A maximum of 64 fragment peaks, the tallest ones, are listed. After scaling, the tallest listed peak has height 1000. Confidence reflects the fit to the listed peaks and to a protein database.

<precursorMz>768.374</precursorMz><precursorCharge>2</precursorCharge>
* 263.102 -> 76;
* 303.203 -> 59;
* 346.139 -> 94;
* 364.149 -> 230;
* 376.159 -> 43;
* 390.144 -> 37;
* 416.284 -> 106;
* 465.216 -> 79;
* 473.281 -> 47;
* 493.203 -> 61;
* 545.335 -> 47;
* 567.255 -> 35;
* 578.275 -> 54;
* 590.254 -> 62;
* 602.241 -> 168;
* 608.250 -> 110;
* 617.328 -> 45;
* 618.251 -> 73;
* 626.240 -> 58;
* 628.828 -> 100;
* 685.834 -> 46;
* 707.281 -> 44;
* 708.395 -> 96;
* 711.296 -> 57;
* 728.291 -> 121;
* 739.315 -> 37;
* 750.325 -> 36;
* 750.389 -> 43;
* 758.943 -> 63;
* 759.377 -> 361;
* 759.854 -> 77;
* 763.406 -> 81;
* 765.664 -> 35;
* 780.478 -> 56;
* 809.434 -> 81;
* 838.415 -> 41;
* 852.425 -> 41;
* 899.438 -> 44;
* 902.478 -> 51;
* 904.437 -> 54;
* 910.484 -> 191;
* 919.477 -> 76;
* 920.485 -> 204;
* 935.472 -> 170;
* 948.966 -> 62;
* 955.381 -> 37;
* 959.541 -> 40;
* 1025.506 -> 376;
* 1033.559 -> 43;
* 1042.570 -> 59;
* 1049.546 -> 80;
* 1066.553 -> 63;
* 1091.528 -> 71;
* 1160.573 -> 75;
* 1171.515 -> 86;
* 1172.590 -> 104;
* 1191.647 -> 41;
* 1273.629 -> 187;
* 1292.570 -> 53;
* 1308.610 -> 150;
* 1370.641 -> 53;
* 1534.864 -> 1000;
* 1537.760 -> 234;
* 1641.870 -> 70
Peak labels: y3+ +VGK at 303.20 | y4+ +I at 416.28 | y5+ +E at 545.34 | y6+ +Y at 708.40 | y7+ +T at 809.43 | y8+ +T at 910.48 | y9+ +D at 1025.51 | y10+ +F at 1172.59 | y11+ +T at 1273.63 | b2+ +FD at 263.10 | b3+ +T at 364.15 | b5+ +FD at 626.24 | y10-NH3++ at 578.28 | y12-H2O+ at 1370.64 | y12-H2O++ at 685.83 | b3-H2O+ at 346.14 | b4-H2O+ at 493.20 | p-NH3++ at 759.85
Interpretation: FDTFDTTYEIVGK
Match confidence: almost certain
Alternatives: none
Elemental formula: C71H102N14O24
Calculated monoisotopic mass: 1534.7191 Da
Share of listed intensity explained: 30%
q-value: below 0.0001
Likely also present: DIM(+15.99)QNPYWAINR (2+), giving y4+ at 473.28 | b5+ at 618.25 | y7+ at 919.48 | y10+ at 1308.61

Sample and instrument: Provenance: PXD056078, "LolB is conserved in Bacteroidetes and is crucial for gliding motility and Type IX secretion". Species of origin: Flavobacterium johnsoniae. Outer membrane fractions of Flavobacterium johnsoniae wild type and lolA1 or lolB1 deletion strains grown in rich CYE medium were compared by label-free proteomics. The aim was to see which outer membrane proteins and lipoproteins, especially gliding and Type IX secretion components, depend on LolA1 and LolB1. Digestion of the proteins employed trypsin. Instrument used: timsTOF Pro.